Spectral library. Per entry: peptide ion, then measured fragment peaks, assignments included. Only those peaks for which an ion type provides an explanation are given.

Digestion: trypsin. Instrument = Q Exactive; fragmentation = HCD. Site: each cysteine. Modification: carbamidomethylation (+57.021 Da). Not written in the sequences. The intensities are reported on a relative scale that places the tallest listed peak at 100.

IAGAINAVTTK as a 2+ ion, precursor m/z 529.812
- peak 945.533 / 17 = y10
- peak 874.495 / 34 = y9
- peak 817.473 / 4 = y8
- peak 746.441 / 10 = y7
- peak 633.354 / 12 = y6
- peak 519.311 / 4 = y5
- peak 349.207 / 8 = y3
- peak 313.186 / 9 = b4
- peak 285.191 / 6 = a4
- peak 242.149 / 14 = b3
- peak 201.123 / 4 = internal VT
- peak 200.102 / 3 = internal AGA
- peak 185.128 / 28 = b2
- peak 173.128 / 3 = internal VT-28
- peak 171.112 / 6 = internal AV
- peak 157.133 / 35 = a2
- peak 147.112 / 6 = y1
- peak 143.117 / 12 = internal AV-28
- peak 129.102 / 16 = y1-18
- peak 129.065 / 6 = internal AG
- peak 101.071 / 9 = internal AG-28
- peak 86.097 / 100 = Imm-L/I
- peak 84.081 / 6 = Imm-K-17
- peak 74.061 / 12 = Imm-T
ID confidence: very high, 99%